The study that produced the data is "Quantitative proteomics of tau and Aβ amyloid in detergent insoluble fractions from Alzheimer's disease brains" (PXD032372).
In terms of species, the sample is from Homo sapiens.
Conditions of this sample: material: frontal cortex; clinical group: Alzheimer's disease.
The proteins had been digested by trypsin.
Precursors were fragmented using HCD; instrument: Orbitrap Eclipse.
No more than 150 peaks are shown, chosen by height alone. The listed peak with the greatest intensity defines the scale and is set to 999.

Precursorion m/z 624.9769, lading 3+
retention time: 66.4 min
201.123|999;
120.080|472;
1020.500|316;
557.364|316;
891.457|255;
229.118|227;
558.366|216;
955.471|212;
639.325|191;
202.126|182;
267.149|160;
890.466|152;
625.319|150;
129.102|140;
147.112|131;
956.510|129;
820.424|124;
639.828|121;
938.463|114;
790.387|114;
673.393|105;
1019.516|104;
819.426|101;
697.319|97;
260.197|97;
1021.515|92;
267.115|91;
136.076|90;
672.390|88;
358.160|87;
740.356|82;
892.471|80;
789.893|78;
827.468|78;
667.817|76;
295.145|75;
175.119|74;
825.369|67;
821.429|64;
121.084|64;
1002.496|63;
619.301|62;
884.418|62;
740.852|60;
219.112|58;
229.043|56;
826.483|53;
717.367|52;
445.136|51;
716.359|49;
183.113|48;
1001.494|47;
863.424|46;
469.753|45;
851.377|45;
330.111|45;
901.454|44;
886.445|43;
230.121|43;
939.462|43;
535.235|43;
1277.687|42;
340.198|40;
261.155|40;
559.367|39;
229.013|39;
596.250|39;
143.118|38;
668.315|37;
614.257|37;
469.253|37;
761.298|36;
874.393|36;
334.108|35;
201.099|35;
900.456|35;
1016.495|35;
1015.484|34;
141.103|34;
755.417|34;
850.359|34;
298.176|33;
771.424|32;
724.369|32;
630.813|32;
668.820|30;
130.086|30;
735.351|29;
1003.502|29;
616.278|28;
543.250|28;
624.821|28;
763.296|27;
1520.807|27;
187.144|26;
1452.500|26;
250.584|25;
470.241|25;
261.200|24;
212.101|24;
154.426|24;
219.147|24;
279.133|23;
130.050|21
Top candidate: FFVSDPNKLQEEYTR
P(correct): 99%
Alternative assignments: none close
Molecular formula: C85H125N21O27
Mass error: +1.9 ppm
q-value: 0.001
Source protein: Tyrosine-protein phosphatase non-receptor type 4 (PTPN4, P29074)
Taxon: Homo sapiens
Neutral mass: 1871.909 Da
Peak labels: y1 at 175.119, y5 at 697.319, y6 at 825.369, y7 at 938.463, y10++ at 639.325, y12++ at 740.356, y13++ at 789.893, y14++ at 863.424, b2 at 295.145, y10-NH3++ at 630.813, b13-H2O++ at 790.387, a2 at 267.149, precursor-NH3+++ at 619.301, internal PNK at 340.198, imm. F at 120.080, imm. Y at 136.076, imm. F 13C at 121.084, y10++ 13C at 639.828, y12++ 13C at 740.852, y7 13C at 939.462
Probably co-isolated: DIEAM[+15.9949]DPSILK (2+, m/z 624.31): y1 at 147.112, b2 at 229.118, y2 at 260.197, b3 at 358.160, y5 at 557.364, y6 at 672.390, y7 at 819.426, y8 at 890.466